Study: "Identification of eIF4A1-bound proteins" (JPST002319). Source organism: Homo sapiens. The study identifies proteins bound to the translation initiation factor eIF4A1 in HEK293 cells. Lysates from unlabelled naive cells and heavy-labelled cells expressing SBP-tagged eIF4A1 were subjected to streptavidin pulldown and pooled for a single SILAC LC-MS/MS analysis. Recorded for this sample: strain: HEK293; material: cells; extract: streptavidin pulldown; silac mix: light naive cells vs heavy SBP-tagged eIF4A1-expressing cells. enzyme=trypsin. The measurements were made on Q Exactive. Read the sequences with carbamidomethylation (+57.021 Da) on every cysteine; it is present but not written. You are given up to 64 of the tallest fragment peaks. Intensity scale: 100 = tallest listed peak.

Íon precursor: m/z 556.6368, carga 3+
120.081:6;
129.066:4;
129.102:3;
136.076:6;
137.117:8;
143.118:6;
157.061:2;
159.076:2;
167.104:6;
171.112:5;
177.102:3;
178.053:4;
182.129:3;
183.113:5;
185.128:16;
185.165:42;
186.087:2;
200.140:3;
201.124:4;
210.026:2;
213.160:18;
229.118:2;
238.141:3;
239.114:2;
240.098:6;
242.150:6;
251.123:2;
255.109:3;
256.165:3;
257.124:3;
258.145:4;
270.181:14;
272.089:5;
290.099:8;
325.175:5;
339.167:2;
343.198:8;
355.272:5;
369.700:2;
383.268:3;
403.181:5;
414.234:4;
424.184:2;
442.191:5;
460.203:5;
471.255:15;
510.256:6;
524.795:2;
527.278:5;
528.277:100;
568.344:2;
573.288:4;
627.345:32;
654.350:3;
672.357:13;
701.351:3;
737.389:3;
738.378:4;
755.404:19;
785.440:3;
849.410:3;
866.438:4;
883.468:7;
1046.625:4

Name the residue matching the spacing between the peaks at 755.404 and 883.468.
The interval measures 128.064 and matches glutamine (Q), residue mass 128.059.

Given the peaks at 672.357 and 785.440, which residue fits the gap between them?
The gap amounts to 113.083; the matching residue is leucine or isoleucine (L/I) at residue mass 113.084.

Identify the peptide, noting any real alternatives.
VIGLSSDLQQVGGASAR(+10)
Conf.: very strong, 99%

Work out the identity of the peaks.
129.066 internal-GA, 143.118 internal-IG-CO, 159.076 internal-AS, 171.112 internal-IG, 183.113 internal-LS-H2O, 185.128 y1, 185.165 a2, 186.087 internal-GGA, 201.124 internal-LS, 213.160 b2, 229.118 internal-DL, 242.150 internal-LQ, 256.165 y2, 257.124 internal-QQ, 258.145 internal-GLS, 270.181 b3, 272.089 internal-SSD-H2O, 290.099 internal-SSD, 343.198 y3, 355.272 a4, 383.268 b4, 403.181 internal-LSSD, 414.234 y4, 471.255 y5, 528.277 y6, 627.345 y7, 654.350 b7-H2O, 672.357 b7, 737.389 y8-H2O, 738.378 y8-NH3, 755.404 y8, 785.440 b8, 866.438 y9-NH3, 883.468 y9